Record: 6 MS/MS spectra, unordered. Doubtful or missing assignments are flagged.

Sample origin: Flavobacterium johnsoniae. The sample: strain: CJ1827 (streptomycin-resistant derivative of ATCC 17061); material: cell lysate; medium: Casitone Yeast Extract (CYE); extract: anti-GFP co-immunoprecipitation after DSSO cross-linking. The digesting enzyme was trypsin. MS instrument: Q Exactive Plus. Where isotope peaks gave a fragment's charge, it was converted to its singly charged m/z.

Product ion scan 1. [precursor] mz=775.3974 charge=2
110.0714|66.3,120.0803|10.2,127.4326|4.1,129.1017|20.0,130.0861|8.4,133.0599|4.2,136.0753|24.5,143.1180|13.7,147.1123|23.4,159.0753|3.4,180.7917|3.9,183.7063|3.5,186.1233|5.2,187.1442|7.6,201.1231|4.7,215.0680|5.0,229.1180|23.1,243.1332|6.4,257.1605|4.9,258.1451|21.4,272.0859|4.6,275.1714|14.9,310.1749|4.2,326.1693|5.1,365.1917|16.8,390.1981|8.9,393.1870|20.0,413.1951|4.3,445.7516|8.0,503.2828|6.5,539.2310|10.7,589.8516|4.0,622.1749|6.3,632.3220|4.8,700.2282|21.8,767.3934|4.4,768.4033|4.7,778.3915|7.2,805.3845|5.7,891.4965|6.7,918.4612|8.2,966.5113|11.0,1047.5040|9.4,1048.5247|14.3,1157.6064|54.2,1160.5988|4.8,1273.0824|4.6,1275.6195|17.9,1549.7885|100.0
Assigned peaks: 147.1123 y1 | 275.1714 y2 | 390.1981 y3 | 503.2828 y4 | 632.3220 y5 | 1157.6064 y10 | 393.1870 b3 | 805.3845 b7 | 918.4612 b8 | 1047.5040 b9 | 1160.5988 b10 | 1275.6195 b11 | 129.1017 y1-H2O | 130.0861 y1-NH3 | 257.1605 y2-H2O | 258.1451 y2-NH3 | 365.1917 a3 | 1549.7885 prec | 201.1231 int(EV-CO) | 229.1180 int(EV) | 243.1332 int(LE) | 110.0714 immonium H
Sequences that fit: {"[+27.9949]-INHPSEVLELDQK": "moderate"}
Observed mass: 1548.780 Da

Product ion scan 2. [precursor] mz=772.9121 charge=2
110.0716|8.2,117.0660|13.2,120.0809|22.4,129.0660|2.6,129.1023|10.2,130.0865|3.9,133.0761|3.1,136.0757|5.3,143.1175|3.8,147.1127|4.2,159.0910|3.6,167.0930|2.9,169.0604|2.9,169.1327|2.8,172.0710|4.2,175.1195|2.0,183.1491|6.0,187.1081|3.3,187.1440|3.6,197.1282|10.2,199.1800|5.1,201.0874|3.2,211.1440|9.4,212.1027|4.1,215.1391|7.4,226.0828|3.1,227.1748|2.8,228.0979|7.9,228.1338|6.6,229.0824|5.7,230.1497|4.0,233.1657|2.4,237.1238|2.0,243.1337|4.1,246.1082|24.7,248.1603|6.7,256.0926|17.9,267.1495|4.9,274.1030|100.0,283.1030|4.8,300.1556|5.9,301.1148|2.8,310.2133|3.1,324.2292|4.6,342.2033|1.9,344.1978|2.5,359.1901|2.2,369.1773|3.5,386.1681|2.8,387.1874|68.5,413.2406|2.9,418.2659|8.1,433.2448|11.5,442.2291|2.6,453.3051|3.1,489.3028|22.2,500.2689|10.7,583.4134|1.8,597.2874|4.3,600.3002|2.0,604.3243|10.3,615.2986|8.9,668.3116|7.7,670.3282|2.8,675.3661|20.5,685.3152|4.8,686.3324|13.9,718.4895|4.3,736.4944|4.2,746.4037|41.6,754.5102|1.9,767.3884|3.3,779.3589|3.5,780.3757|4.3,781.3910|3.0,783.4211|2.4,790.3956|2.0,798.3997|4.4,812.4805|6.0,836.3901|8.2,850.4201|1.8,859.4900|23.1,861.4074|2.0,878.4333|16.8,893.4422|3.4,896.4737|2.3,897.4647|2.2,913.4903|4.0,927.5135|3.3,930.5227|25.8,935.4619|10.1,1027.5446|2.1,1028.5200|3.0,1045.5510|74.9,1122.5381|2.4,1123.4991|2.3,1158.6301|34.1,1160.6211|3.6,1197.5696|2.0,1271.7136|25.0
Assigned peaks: 147.1127 y1 | 248.1603 y2 | 418.2659 y4 | 489.3028 y5 | 604.3243 y6 | 675.3661 y7 | 746.4037 y8 | 859.4900 y9 | 930.5227 y10 | 1045.5510 y11 | 1158.6301 y12 | 1271.7136 y13 | 274.1030 b2 | 387.1874 b3 | 500.2689 b4 | 615.2986 b5 | 686.3324 b6 | 129.1023 y1-H2O | 130.0865 y1-NH3 | 230.1497 y2-H2O | 913.4903 y10-NH3 | 1027.5446 y11-H2O | 1028.5200 y11-NH3 | 256.0926 b2-H2O | 369.1773 b3-H2O | 597.2874 b5-H2O | 117.0660 a1 | 246.1082 a2 | 359.1901 a3 | 129.0660 int(AG) | 187.1440 int(IT-CO) | 197.1282 int(IT-H2O) | 199.1800 int(LI-CO) | 215.1391 int(IT) | 227.1748 int(LI) | 243.1337 int(EL) | 300.1556 int(IDA) | 342.2033 int(LID) | 413.2406 int(LIDA)
Sequences that fit: {"[+57.0215]-SELIDAIAADAGITK": "weak", "SE[+57.0215]LIDAIAADAGITK": "very weak"}
The fragments leave the site open.
Observed mass: 1543.810 Da

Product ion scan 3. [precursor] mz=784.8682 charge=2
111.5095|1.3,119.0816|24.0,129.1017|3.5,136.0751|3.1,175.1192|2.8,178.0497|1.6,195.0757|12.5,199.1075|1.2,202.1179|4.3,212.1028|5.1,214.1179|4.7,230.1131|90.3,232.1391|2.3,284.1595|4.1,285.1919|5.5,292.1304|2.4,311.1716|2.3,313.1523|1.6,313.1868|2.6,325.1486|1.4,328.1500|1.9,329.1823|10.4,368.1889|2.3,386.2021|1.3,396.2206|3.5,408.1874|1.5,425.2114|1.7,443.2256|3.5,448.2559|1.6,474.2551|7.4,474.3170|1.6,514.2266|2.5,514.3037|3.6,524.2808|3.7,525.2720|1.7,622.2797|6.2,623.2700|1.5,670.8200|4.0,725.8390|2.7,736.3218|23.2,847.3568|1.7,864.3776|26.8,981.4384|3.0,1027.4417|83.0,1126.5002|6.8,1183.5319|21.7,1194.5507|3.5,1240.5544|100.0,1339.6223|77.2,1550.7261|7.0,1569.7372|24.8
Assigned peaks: 175.1192 y1 | 232.1391 y2 | 622.2797 y6 | 736.3218 y7 | 864.3776 y8 | 1027.4417 y9 | 514.2266 y9++ | 1126.5002 y10 | 1183.5319 y11 | 1240.5544 y12 | 1339.6223 y13 | 230.1131 b2 | 329.1823 b3 | 386.2021 b4 | 443.2256 b5 | 847.3568 y8-NH3 | 725.8390 y14-NH3++ | 212.1028 b2-H2O | 311.1716 b3-H2O | 368.1889 b4-H2O | 425.2114 b5-H2O | 524.2808 b6-H2O | 525.2720 b6-NH3 | 202.1179 a2 | 214.1179 int(VGG) | 292.1304 int(YQ) | 313.1868 int(VGGV) | 136.0751 immonium Y
Sequences that fit: {"TQVGGVYQNSSS[+27.9949]TGR": "very weak", "TQVGGVYQNSS[+27.9949]STGR": "very weak", "TQVGGVYQNS[+27.9949]SSTGR": "very weak", "TQVGGVYQNSSST[+27.9949]GR": "very weak"}
The fragments leave the site open.
From protein: TonB-dependent Receptor Plug Domain (SAMN05444388_10978, A0A1M5S0F2) | Observed mass: 1567.722 Da

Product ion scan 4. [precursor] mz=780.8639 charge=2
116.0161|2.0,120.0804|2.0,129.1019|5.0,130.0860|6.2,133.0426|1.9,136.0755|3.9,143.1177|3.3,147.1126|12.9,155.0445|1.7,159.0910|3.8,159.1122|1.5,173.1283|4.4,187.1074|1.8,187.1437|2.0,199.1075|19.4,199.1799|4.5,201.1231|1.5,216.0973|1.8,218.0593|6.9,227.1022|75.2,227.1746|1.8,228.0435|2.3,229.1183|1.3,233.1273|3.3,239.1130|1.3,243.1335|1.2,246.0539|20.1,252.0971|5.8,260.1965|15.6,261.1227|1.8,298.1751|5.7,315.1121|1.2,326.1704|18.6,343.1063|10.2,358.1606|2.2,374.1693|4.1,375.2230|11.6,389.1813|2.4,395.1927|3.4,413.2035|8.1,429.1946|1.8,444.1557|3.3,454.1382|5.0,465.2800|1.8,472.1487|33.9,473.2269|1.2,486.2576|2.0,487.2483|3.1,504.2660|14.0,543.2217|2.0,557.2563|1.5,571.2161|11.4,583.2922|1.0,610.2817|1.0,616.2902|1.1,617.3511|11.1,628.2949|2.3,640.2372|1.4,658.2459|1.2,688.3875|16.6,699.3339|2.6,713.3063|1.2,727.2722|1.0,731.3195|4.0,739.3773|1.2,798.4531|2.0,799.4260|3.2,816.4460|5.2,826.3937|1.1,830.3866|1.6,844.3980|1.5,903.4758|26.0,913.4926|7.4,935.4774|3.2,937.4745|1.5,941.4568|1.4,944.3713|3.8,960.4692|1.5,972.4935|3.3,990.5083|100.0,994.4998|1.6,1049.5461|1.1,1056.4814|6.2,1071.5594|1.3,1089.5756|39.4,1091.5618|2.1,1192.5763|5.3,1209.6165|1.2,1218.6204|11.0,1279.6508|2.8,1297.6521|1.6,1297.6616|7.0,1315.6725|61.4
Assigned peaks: 147.1126 y1 | 260.1965 y2 | 375.2230 y3 | 504.2660 y4 | 617.3511 y5 | 688.3875 y6 | 816.4460 y7 | 903.4758 y8 | 990.5083 y9 | 1089.5756 y10 | 1218.6204 y11 | 1315.6725 y12 | 246.0539 b2 | 343.1063 b3 | 472.1487 b4 | 571.2161 b5 | 658.2459 b6 | 944.3713 b9 | 129.1019 y1-H2O | 130.0860 y1-NH3 | 486.2576 y4-H2O | 799.4260 y7-NH3 | 972.4935 y9-H2O | 1071.5594 y10-H2O | 1297.6616 y12-H2O | 228.0435 b2-H2O | 454.1382 b4-H2O | 640.2372 b6-H2O | 727.2722 b7-H2O | 218.0593 a2 | 315.1121 a3 | 444.1557 a4 | 543.2217 a5 | 159.1122 int(VS-CO) | 187.1074 int(VS) | 199.1075 int(PE-CO) | 201.1231 int(EV-CO) | 216.0973 int(SQ) | 227.1022 int(PE) | 229.1183 int(EV) | 243.1335 int(LE) | 326.1704 int(PEV) | 358.1606 int(LED) | 374.1693 int(SSQA) | 413.2035 int(PEVS) | 429.1946 int(ALED) | 628.2949 int(PEVSSQ) | 133.0426 immonium C(cam)
Sequences that fit: {"[+27.9949]-GC[+57.0215]PEVSSQALEDLK": "strong"}
Explained intensity: 84% | Bond coverage: 12 of 13 | From protein: Thrombospondin type 3 repeat-containing protein (SAMN05444388_109118, A0A1M5S404) | Observed mass: 1559.713 Da | Order taken from the database: G1-C2

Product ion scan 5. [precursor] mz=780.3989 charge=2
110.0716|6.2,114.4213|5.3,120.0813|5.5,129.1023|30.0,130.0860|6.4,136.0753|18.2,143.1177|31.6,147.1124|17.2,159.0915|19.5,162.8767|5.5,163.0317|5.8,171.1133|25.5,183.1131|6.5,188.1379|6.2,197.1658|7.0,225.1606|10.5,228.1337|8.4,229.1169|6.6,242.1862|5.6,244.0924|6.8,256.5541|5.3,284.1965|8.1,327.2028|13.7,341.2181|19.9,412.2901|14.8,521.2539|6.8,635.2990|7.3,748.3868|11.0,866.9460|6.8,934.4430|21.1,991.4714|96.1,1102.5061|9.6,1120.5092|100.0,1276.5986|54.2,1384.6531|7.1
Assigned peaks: 147.1124 y1 | 521.2539 y5 | 635.2990 y6 | 748.3868 y7 | 934.4430 y9 | 991.4714 y10 | 1120.5092 y11 | 1276.5986 y13 | 171.1133 b2 | 284.1965 b3 | 341.2181 b4 | 129.1023 y1-H2O | 130.0860 y1-NH3 | 1102.5061 y11-H2O | 143.1177 a2 | 228.1337 int(LN) | 229.1169 int(VE) | 244.0924 int(EGG)
Sequences that fit: {"GILGVEGGELNSTAS[+27.9949]K": "very weak", "GILGVEGGELNS[+27.9949]TASK": "very weak", "GILGVEGGELNST[+27.9949]ASK": "very weak"}
The fragments leave the site open.
Observed mass: 1558.783 Da

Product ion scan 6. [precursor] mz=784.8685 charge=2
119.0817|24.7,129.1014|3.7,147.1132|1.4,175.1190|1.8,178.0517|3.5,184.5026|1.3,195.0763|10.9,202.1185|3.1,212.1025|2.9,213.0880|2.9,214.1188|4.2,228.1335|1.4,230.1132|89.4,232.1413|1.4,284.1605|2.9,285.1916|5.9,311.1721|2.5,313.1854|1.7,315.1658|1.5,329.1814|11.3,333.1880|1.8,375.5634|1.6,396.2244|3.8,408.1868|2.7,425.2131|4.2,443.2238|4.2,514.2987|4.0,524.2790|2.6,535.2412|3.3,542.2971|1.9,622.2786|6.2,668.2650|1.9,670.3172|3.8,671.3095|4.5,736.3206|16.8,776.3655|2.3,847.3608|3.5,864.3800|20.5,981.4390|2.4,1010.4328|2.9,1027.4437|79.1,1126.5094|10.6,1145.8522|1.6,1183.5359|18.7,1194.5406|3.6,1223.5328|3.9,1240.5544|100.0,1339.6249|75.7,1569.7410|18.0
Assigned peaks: 175.1190 y1 | 232.1413 y2 | 333.1880 y3 | 535.2412 y5 | 622.2786 y6 | 736.3206 y7 | 864.3800 y8 | 1027.4437 y9 | 1126.5094 y10 | 1183.5359 y11 | 1240.5544 y12 | 1339.6249 y13 | 670.3172 y13++ | 230.1132 b2 | 329.1814 b3 | 443.2238 b5 | 542.2971 b6 | 847.3608 y8-NH3 | 1223.5328 y12-NH3 | 212.1025 b2-H2O | 213.0880 b2-NH3 | 311.1721 b3-H2O | 425.2131 b5-H2O | 524.2790 b6-H2O | 202.1185 a2 | 514.2987 a6 | 214.1188 int(VGG) | 228.1335 int(QV) | 313.1854 int(VGGV)
Sequences that fit: {"TQVGGVYQNSS[+27.9949]STGR": "weak", "TQVGGVYQNSSS[+27.9949]TGR": "weak"}
The fragments leave the site open.
From protein: TonB-dependent Receptor Plug Domain (SAMN05444388_10978, A0A1M5S0F2) | Observed mass: 1567.722 Da